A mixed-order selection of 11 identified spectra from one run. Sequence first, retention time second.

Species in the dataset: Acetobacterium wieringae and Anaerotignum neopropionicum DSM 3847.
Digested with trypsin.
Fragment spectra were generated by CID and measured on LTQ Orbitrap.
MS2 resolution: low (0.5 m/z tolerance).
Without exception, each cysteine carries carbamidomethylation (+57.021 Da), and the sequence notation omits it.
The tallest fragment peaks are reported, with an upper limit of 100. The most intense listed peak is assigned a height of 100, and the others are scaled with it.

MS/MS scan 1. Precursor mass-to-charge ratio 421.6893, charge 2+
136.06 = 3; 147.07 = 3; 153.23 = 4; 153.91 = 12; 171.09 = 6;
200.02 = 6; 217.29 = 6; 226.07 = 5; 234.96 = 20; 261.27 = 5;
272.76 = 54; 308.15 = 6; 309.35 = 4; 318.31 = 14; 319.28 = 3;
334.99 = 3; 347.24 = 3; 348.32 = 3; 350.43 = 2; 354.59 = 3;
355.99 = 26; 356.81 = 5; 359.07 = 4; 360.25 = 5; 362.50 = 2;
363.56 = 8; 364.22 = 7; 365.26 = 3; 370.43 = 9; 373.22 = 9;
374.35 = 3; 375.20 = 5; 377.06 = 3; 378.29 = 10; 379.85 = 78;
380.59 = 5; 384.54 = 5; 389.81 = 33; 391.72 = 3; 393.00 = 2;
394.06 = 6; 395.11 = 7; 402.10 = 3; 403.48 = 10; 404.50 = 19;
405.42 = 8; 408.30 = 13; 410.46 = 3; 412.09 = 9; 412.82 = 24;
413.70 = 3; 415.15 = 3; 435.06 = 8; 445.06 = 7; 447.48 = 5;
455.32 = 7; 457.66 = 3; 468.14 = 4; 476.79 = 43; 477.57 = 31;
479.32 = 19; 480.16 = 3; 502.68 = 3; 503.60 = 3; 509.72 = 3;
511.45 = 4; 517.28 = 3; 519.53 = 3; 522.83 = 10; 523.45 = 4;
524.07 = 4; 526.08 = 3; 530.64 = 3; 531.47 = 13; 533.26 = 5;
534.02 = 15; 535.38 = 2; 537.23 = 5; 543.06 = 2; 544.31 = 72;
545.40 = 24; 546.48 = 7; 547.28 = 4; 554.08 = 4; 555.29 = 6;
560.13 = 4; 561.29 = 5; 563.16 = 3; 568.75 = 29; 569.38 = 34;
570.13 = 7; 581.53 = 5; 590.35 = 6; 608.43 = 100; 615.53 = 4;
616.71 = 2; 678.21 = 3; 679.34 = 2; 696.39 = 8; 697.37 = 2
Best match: SM(+15.99)EAFNK
Match confidence: confident
Competing matches: none found
Assignments: y1 at 147.07, y2 at 261.27, y3 at 408.30, y4 at 479.32, y5 at 608.43, y6²⁺ at 378.29, b2 at 234.96, b3 at 364.22, b4 at 435.06, b6 at 696.39, precursor-H2O²⁺ at 412.82, y4 M+1 at 480.16, b6 M+1 at 697.37
RT (min): 10.3

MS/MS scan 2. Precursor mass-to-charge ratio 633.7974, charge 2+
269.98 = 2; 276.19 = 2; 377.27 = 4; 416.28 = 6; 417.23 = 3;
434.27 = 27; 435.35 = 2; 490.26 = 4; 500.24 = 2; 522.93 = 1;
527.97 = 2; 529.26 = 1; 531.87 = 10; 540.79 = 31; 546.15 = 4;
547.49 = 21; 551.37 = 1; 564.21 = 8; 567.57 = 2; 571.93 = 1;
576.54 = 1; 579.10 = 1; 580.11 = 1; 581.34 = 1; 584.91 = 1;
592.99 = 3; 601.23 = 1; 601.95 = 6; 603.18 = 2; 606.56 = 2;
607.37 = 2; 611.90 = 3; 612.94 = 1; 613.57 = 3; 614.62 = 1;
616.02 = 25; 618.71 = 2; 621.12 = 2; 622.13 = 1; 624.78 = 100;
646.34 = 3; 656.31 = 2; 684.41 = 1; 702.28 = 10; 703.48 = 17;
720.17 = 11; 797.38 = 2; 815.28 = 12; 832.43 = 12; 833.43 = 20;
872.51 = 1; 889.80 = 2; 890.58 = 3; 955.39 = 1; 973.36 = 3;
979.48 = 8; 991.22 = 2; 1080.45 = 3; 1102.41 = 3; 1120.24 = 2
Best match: DATM(+15.99)EGVLGTEK
Match confidence: confident
Competing matches: none found
Assignments: y2 at 276.19, y3 at 377.27, y4 at 434.27, y5 at 547.49, y6 at 646.34, y7 at 703.48, y8 at 832.43, y9 at 979.48, y9²⁺ at 490.26, y10 at 1080.45, y10²⁺ at 540.79, b5 at 564.21, b8 at 833.43, b9 at 890.58, y4-H2O at 416.28, y10-H2O²⁺ at 531.87, b5-H2O at 546.15, b7-H2O at 702.28, b10-H2O at 973.36, b11-H2O at 1102.41, precursor-H2O²⁺ at 624.78, y4 M+1 at 435.35
RT (min): 16.9

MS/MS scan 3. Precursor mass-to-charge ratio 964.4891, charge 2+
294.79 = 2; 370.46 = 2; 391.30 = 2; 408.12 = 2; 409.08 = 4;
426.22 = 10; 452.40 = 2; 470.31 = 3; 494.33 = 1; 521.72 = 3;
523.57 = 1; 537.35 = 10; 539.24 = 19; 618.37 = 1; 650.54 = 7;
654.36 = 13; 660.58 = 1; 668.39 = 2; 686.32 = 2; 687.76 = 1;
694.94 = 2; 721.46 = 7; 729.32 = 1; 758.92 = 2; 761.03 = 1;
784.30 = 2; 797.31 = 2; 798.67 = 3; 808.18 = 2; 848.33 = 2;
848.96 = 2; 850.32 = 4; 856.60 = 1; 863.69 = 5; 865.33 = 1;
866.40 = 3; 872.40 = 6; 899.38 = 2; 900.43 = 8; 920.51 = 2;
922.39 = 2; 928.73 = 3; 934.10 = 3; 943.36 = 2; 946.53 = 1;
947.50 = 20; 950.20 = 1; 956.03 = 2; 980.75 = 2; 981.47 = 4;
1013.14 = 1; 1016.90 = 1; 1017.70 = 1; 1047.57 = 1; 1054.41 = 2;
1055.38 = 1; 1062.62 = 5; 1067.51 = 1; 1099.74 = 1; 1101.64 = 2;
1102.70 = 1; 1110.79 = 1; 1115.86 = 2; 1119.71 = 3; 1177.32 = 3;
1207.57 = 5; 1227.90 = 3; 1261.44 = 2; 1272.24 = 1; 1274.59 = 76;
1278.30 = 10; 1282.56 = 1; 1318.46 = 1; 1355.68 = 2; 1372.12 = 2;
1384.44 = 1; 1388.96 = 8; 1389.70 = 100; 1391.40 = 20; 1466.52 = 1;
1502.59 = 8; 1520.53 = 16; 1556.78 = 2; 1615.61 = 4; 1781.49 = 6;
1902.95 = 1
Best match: ALQLIDPDDPEALENFK
Match confidence: confident
Competing matches: none found
Assignments: y4 at 537.35, y5 at 650.54, y6 at 721.46, y7 at 850.32, y8 at 947.50, y9 at 1062.62, y10 at 1177.32, y11 at 1274.59, y12 at 1389.70, y13 at 1502.59, y14 at 1615.61, y15²⁺ at 872.40, b4 at 426.22, b5 at 539.24, b6 at 654.36, b8 at 866.40, b9 at 981.47, b11 at 1207.57, b12 at 1278.30, b13 at 1391.40, b14 at 1520.53, b4-NH3 at 409.08
RT (min): 40.7

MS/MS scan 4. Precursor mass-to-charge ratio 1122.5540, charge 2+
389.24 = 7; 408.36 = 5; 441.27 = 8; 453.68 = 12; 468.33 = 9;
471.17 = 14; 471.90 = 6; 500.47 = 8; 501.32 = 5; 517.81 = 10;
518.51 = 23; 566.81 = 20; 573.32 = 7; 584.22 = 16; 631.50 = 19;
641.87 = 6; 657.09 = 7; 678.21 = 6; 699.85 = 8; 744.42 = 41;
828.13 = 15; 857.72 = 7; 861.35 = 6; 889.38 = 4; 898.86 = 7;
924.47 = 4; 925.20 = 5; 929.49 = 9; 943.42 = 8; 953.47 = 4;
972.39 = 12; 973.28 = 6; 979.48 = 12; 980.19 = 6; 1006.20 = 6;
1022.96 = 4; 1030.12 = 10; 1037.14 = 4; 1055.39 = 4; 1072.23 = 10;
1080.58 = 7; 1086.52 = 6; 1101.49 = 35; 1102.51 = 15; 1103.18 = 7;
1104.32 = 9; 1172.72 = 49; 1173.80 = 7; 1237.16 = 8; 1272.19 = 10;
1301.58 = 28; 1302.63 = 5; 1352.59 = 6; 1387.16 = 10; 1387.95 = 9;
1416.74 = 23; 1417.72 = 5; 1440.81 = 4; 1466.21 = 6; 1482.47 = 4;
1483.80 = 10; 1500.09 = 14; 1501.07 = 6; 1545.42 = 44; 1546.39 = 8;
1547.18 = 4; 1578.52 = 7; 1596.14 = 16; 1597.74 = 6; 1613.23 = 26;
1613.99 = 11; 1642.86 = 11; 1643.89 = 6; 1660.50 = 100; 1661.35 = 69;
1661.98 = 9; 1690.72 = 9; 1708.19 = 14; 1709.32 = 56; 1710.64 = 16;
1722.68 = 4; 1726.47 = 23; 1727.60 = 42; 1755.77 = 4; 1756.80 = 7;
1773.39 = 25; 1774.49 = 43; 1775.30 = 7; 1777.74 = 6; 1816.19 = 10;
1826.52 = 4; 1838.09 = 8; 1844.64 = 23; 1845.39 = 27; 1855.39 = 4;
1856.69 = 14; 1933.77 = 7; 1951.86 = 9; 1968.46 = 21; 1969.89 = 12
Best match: NGDLAIDEDEAEDLLIEIEK
Match confidence: probable
Competing matches: none found
Assignments: y3 at 389.24, y5 at 631.50, y6 at 744.42, y8 at 972.39, y9 at 1101.49, y10 at 1172.72, y11 at 1301.58, y12 at 1416.74, y13 at 1545.42, y14 at 1660.50, y16 at 1844.64, y17²⁺ at 979.48, y18²⁺ at 1037.14, b5 at 471.17, b6 at 584.22, b8 at 828.13, b9 at 943.42, b10 at 1072.23, b12 at 1272.19, b16 at 1726.47, y15-H2O at 1755.77, y15-NH3 at 1756.80, b9-H2O at 925.20, b10-NH3 at 1055.39, b14-H2O at 1482.47, b18-NH3 at 1951.86, y8 M+1 at 973.28, y9 M+1 at 1102.51, y10 M+1 at 1173.80, y11 M+1 at 1302.63, y12 M+1 at 1417.72, y13 M+1 at 1546.39, y14 M+1 at 1661.35
RT (min): 51.8

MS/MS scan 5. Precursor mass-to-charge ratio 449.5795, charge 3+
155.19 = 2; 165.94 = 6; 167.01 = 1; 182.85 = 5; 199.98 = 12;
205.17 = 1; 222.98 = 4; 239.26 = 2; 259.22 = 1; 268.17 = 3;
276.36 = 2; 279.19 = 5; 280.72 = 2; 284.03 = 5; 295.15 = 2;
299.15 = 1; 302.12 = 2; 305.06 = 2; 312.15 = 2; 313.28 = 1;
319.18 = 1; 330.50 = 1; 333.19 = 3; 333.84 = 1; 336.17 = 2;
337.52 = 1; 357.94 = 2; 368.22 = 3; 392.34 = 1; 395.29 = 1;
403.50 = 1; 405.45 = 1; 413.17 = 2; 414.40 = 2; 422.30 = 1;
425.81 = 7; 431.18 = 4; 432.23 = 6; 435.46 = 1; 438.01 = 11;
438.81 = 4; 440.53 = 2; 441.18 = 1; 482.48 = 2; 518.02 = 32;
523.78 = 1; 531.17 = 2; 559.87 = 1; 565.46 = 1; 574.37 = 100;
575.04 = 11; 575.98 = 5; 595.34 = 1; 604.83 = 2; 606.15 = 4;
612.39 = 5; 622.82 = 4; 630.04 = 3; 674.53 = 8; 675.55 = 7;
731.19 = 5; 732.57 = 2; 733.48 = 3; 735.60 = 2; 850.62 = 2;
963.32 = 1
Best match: AQLALDIFHYR
Match confidence: confident
Competing matches: none found
Assignments: y5²⁺ at 368.22, y6²⁺ at 425.81, y8²⁺ at 518.02, y9²⁺ at 574.37, b2 at 199.98, b6 at 612.39
RT (min): 38.4

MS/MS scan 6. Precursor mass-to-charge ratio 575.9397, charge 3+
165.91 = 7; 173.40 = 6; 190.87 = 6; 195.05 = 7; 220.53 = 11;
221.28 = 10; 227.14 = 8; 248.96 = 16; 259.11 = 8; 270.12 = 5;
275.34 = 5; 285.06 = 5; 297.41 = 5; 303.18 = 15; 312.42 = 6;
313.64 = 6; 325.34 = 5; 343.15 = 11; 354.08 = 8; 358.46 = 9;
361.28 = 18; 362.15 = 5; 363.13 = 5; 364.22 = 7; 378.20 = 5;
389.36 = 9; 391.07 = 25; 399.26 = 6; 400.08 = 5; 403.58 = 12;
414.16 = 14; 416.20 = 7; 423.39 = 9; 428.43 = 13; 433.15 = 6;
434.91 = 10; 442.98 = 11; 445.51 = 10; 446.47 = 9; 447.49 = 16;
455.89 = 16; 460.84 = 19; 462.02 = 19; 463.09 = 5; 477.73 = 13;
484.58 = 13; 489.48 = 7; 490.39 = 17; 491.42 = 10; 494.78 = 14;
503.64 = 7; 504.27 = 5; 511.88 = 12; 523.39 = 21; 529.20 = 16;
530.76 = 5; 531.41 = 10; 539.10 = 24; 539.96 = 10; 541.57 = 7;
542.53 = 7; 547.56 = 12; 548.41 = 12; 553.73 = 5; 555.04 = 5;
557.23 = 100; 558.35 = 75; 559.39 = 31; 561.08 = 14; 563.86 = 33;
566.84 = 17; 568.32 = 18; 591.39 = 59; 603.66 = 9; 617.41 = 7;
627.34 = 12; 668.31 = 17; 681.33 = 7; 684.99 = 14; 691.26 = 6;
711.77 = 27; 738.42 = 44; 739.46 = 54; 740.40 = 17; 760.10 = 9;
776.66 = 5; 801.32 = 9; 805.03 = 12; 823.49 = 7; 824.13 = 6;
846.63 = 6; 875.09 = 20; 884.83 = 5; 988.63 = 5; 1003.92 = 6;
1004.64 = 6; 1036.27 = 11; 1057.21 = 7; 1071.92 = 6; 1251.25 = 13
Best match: TFPEAAEELFAESER
Match confidence: confident
Competing matches: none found
Assignments: y3 at 391.07, y6 at 738.42, y13²⁺ at 739.46, b2 at 248.96, b8 at 875.09, b9²⁺ at 494.78, b10²⁺ at 568.32, b11²⁺ at 603.66, b12²⁺ at 668.31, b13²⁺ at 711.77
RT (min): 42.4

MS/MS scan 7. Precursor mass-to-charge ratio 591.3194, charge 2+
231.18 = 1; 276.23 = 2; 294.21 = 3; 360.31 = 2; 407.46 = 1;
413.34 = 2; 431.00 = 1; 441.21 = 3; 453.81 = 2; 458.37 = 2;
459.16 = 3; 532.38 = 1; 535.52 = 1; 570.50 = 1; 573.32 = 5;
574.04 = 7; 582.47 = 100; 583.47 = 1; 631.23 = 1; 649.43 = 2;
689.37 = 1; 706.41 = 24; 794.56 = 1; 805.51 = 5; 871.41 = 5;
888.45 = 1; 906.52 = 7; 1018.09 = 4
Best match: QFTVGNQIFK
Match confidence: confident
Competing matches: none found
Assignments: y2 at 294.21, y6 at 706.41, y7 at 805.51, y8 at 906.52, b3-NH3 at 360.31, b4-NH3 at 459.16, b8-NH3 at 871.41, precursor-H2O²⁺ at 582.47
RT (min): 30.5

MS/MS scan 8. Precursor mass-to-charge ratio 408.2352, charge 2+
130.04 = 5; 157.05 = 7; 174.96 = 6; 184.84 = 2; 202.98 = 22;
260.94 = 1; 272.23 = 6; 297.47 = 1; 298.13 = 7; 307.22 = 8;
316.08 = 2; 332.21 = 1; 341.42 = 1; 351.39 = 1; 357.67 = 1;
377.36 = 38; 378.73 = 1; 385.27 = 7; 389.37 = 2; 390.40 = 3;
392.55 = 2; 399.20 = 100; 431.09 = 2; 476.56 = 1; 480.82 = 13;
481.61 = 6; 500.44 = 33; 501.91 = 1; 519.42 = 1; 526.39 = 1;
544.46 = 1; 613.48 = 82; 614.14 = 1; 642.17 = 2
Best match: TTIDLPR
Match confidence: confident
Competing matches: none found
Assignments: y2 at 272.23, y3 at 385.27, y4 at 500.44, y5 at 613.48, y5²⁺ at 307.22, b2 at 202.98, b4 at 431.09, y1-H2O at 157.05, b3-H2O at 298.13, precursor-H2O²⁺ at 399.20
RT (min): 20.6

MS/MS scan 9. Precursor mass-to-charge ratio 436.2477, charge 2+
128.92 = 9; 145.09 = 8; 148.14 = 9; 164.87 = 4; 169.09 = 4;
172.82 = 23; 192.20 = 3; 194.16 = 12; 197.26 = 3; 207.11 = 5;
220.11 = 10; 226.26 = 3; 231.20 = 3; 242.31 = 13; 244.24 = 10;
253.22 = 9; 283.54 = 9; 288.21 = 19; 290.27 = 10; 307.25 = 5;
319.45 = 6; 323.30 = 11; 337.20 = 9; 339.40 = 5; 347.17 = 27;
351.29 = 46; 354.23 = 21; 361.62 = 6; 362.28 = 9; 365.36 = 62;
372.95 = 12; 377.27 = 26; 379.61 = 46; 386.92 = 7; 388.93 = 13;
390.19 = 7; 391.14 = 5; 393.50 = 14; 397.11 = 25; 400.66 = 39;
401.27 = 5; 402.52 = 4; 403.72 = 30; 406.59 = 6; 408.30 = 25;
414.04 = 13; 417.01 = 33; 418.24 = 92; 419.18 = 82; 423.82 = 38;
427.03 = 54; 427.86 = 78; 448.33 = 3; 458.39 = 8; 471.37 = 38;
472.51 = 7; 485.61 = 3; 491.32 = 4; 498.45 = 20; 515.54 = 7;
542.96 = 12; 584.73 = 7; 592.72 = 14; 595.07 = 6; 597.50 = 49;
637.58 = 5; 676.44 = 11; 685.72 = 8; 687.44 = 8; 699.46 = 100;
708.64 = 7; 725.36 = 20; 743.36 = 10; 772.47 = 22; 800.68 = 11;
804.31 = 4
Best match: ATDLNLPK
Match confidence: confident
Competing matches: none found
Assignments: y2 at 244.24, y4 at 471.37, y6 at 699.46, y7²⁺ at 400.66, b3 at 288.21, b4 at 401.27, b7 at 725.36, y2-H2O at 226.26, a2 at 145.09, precursor-H2O²⁺ at 427.03, y4 M+1 at 472.51
RT (min): 19.0

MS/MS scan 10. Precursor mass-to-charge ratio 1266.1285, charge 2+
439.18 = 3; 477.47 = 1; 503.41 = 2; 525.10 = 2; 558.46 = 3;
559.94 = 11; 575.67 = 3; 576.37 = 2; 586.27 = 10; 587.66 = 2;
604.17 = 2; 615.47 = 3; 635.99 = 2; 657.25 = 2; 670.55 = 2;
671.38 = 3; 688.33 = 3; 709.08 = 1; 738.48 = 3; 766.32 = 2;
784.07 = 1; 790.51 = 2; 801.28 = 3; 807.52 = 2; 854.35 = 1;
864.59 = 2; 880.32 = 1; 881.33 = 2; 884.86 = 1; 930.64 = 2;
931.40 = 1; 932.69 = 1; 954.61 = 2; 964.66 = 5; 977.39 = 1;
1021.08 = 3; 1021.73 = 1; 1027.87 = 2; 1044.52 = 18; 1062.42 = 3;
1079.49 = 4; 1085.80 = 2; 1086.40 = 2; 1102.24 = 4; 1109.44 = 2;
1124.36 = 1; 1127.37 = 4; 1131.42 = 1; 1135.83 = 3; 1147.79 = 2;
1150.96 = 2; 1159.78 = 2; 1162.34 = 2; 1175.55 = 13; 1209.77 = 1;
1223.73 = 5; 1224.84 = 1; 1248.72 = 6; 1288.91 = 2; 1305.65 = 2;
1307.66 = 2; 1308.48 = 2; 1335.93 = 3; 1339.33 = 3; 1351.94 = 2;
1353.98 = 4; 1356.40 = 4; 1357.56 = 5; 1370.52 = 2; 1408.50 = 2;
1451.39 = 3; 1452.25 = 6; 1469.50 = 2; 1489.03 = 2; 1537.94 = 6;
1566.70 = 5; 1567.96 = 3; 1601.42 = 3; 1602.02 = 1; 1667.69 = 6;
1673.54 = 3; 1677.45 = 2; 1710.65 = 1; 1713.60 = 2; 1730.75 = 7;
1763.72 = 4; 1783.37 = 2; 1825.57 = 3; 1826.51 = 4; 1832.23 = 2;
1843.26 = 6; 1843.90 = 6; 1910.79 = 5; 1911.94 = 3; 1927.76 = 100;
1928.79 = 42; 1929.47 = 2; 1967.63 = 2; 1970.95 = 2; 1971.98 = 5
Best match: LFTEIPYTDYLMNEIQGELNK
Match confidence: confident
Competing matches: none found
Assignments: y4 at 503.41, y5 at 559.94, y6 at 688.33, y7 at 801.28, y8 at 930.64, y9 at 1044.52, y10 at 1175.55, y13 at 1566.70, y14 at 1667.69, y16 at 1927.76, y16²⁺ at 964.66, y17²⁺ at 1021.08, b5 at 604.17, b14 at 1730.75, b15 at 1843.90, b16 at 1971.98, y6-NH3 at 671.38, y16-NH3 at 1910.79, b5-H2O at 586.27, b9-H2O at 1062.42, a5 at 576.37, y16-NH3 M+1 at 1911.94, y16 M+1 at 1928.79
RT (min): 55.5

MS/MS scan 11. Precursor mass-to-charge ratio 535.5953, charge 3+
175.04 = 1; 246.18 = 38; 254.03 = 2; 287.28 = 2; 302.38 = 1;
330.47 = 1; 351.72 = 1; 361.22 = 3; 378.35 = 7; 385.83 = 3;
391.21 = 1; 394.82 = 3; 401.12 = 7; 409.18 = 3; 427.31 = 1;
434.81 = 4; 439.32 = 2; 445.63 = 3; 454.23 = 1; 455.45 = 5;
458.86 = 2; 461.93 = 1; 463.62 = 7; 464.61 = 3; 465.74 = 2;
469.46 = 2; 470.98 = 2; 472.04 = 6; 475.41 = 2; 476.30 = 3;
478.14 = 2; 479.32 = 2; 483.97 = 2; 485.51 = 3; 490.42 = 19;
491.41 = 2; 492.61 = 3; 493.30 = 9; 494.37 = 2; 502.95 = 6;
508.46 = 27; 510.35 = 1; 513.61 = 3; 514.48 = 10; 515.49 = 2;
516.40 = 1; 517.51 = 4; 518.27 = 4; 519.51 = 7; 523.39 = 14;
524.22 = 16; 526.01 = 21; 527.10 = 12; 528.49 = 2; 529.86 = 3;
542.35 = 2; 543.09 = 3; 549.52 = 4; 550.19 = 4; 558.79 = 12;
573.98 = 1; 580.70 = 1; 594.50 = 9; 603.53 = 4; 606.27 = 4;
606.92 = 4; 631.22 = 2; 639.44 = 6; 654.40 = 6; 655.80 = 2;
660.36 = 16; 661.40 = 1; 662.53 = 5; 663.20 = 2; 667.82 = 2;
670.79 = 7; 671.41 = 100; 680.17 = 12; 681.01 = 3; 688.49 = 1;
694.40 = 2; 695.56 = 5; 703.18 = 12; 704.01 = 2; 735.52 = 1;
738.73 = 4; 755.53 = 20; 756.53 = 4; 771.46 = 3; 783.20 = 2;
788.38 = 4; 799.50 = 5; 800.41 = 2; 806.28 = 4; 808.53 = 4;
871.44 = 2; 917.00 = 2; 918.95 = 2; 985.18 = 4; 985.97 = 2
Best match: QAAM(+15.99)AAEKQGIEDAR
Match confidence: confident
Competing matches: none found
Assignments: y2 at 246.18, y3 at 361.22, y4 at 490.42, y6 at 660.36, y7 at 788.38, y7²⁺ at 394.82, y8²⁺ at 458.86, y9²⁺ at 523.39, y11²⁺ at 594.50, y13²⁺ at 703.18, b13²⁺ at 680.17, y9-H2O²⁺ at 514.48, b13-H2O²⁺ at 671.41, y4 M+1 at 491.41, y6 M+1 at 661.40
RT (min): 11.4